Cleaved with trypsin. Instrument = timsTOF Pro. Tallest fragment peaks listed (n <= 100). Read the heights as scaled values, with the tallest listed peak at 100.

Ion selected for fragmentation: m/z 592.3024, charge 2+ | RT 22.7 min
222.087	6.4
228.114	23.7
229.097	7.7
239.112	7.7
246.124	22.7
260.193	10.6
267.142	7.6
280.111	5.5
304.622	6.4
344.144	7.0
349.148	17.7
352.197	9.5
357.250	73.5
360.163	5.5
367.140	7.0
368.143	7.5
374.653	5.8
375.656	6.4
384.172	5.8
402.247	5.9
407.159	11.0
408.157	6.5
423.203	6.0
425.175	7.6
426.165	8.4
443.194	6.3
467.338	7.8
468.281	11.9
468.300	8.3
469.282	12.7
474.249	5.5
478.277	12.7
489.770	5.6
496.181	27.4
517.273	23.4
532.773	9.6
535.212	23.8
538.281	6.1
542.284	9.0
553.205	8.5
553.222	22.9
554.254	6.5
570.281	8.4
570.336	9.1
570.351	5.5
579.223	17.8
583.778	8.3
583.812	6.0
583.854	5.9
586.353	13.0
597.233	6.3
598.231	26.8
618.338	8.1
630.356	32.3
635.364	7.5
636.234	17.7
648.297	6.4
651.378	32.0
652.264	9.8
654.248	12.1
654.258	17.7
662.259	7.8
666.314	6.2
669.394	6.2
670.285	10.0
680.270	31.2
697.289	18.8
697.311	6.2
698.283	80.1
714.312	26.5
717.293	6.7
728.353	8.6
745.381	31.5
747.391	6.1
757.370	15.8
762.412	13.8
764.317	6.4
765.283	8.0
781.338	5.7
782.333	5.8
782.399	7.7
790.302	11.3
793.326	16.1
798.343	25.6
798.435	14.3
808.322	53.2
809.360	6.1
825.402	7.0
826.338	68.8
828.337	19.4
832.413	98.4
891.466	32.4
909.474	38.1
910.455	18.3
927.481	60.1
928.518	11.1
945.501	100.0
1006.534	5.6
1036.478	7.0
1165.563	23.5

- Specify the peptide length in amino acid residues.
  10 residues long.

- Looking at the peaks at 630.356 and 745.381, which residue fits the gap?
  The spacing comes out at 115.025. That corresponds to aspartate (D), residue mass 115.027.

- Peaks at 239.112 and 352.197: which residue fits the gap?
  The spacing comes out at 113.085. That corresponds to leucine or isoleucine (L/I), residue mass 113.084.

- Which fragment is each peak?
  y3 = 402.247, y4 = 517.273, y5 = 630.356, y6 = 745.381, y7 = 832.413, y8 = 945.501, b2 = 239.112, b3 = 352.197, b5 = 554.254, y6-NH3 = 728.353, y8-H2O = 927.481, y9-H2O(2+) = 532.773, internal DLD = 344.144

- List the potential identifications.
  THLSDLDVQR [firm, 99%]

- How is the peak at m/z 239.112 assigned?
  That's b2 at m/z 239.112, in other words the first 2 residues (TH), charge 1+.

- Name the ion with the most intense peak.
  For m/z 945.501, the assignment is y8: the last 8 residues (LSDLDVQR), charge 1+.